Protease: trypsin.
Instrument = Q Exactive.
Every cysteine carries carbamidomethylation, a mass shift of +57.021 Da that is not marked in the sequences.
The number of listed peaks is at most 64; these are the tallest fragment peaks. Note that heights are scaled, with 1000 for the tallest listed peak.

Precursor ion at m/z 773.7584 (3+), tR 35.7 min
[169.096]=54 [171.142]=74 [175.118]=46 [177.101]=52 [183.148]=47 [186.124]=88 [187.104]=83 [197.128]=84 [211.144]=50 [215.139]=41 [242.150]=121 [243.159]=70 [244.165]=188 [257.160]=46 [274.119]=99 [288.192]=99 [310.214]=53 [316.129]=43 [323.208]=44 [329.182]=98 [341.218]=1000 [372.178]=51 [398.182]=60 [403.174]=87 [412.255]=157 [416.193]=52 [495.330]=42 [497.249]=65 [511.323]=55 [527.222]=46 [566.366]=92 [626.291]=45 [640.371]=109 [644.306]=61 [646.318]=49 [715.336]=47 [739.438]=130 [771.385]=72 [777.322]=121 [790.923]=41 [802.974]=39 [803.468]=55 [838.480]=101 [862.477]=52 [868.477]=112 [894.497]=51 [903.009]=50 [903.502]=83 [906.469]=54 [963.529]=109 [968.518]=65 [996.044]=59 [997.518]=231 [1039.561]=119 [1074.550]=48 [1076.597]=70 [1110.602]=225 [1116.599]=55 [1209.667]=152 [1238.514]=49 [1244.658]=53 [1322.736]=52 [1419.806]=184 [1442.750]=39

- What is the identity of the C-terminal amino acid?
  Lysine, symbol K.

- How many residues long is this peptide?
  It has 22 residues.

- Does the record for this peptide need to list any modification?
  Negative.

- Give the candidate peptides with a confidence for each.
  AAVSWEAGKPLVIEEVEVAPPK (0.99)

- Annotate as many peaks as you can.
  {"244.165": "y2", "341.218": "y3", "412.255": "y4", "511.323": "y5", "640.371": "y6", "739.438": "y7", "868.477": "y8", "1419.806": "y13", "802.974": "y15²⁺", "838.480": "y16²⁺", "903.009": "y17²⁺", "996.044": "y18²⁺", "1039.561": "y19²⁺", "242.150": "b3", "329.182": "b4", "644.306": "b6", "715.336": "b7", "997.518": "b10", "1110.602": "b11", "1209.667": "b12", "1322.736": "b13", "790.923": "b15²⁺", "323.208": "y3-H2O", "894.497": "y17-NH3²⁺", "497.249": "b5-H2O", "626.291": "b6-H2O", "169.096": "AP internal", "183.148": "PL-CO internal", "186.124": "GK internal", "211.144": "PL internal", "257.160": "AGK internal", "274.119": "SW internal", "310.214": "PLV internal", "316.129": "WE internal", "372.178": "IEE internal", "803.468": "y15²⁺ 13C"}

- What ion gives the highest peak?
  mz=341.218; ion=y3; description=the last 3 residues (PPK), charge 1+

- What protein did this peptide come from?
  Alcohol dehydrogenase 1 (GSMUA_65010.1, A0A804I143, Musa acuminata), residues 13 to 34; the same sequence is also encoded elsewhere (other genes: 1).

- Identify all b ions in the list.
  b3, b4, b6, b7, b10, b11, b12, b13 and b15.

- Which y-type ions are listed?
  y2, y3, y4, y5, y6, y7, y8, y13, y15, y16, y17, y18 and y19.